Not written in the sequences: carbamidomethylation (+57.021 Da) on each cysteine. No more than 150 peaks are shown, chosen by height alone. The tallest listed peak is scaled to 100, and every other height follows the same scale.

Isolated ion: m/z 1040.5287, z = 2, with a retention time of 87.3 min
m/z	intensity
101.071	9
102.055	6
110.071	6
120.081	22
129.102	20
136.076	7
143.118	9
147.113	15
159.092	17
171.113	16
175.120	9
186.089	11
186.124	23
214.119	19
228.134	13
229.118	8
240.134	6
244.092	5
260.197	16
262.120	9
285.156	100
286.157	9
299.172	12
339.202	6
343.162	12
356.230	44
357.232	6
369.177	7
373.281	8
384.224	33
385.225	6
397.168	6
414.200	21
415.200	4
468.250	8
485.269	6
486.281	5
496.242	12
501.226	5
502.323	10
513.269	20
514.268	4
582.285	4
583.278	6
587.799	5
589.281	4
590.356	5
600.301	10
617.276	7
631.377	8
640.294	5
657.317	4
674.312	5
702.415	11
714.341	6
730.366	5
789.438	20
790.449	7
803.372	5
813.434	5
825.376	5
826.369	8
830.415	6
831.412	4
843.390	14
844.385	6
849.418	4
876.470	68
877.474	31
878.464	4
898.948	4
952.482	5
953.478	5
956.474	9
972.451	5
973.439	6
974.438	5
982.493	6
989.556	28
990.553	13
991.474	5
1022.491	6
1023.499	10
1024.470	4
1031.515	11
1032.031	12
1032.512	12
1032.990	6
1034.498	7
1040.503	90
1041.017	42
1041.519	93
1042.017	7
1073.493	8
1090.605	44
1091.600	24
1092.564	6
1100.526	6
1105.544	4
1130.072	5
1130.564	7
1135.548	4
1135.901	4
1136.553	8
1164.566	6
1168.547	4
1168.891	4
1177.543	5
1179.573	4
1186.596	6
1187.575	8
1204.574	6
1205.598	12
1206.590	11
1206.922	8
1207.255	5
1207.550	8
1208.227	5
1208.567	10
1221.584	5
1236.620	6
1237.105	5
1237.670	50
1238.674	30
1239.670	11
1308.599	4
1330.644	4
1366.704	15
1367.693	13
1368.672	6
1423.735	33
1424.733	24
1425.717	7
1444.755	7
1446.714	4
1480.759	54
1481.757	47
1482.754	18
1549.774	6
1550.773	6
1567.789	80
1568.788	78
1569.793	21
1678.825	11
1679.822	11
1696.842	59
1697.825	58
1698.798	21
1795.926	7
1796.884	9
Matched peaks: [(147.11, "y1"), (260.20, "y2"), (373.28, "y3"), (502.32, "y4"), (631.38, "y5"), (789.44, "y7"), (876.47, "y8"), (989.56, "y9"), (1090.61, "y10"), (1237.67, "y11"), (1366.70, "y12"), (1423.74, "y13"), (1480.76, "y14"), (1567.79, "y15"), (1696.84, "y16"), (171.11, "b2"), (285.16, "b3"), (384.22, "b4"), (513.27, "b5"), (600.30, "b6"), (657.32, "b7"), (714.34, "b8"), (843.39, "b9"), (1204.57, "b12"), (129.10, "y1-H2O"), (1549.77, "y15-H2O"), (1678.83, "y16-H2O"), (982.49, "y19-NH3++"), (496.24, "b5-NH3"), (582.29, "b6-H2O"), (583.28, "b6-NH3"), (640.29, "b7-NH3"), (825.38, "b9-H2O"), (826.37, "b9-NH3"), (972.45, "b10-H2O"), (973.44, "b10-NH3"), (1073.49, "b11-H2O"), (1187.58, "b12-NH3"), (143.12, "a2"), (356.23, "a4"), (1031.52, "precursor-H2O++"), (186.09, "internal-AN"), (186.12, "internal-NV-CO"), (214.12, "internal-NV"), (229.12, "internal-VE"), (244.09, "internal-GGE"), (343.16, "internal-NVE"), (414.20, "internal-ANVE"), (102.06, "imm(E)"), (120.08, "imm(F)"), (286.16, "b3 iso1"), (357.23, "a4 iso1"), (385.23, "b4 iso1"), (415.20, "internal-ANVE iso1"), (514.27, "b5 iso1"), (790.45, "y7 iso1"), (877.47, "y8 iso1"), (974.44, "b10-NH3 iso1"), (990.55, "y9 iso1"), (1091.60, "y10 iso1"), (1238.67, "y11 iso1"), (1239.67, "y11 iso2"), (1424.73, "y13 iso1"), (1481.76, "y14 iso1"), (1482.75, "y14 iso2"), (1550.77, "y15-H2O iso1"), (1568.79, "y15 iso1"), (1569.79, "y15 iso2"), (1679.82, "y16-H2O iso1")]
Ranking:
#1 VANVESGGEFTISSAEEIIK: 99%
Chemical formula: C90H146N22O34
Theoretical neutral mass: 2079.0372 Da
Error: +2.7 ppm
Share of listed intensity explained: 63%

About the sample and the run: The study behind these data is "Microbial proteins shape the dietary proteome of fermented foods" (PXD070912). Conditions of this sample: material: tempeh; extract: SDS lysate, S-Trap tryptic peptides. Protease: trypsin. Peptides were fragmented with HCD and the spectra were recorded on Orbitrap Exploris 480.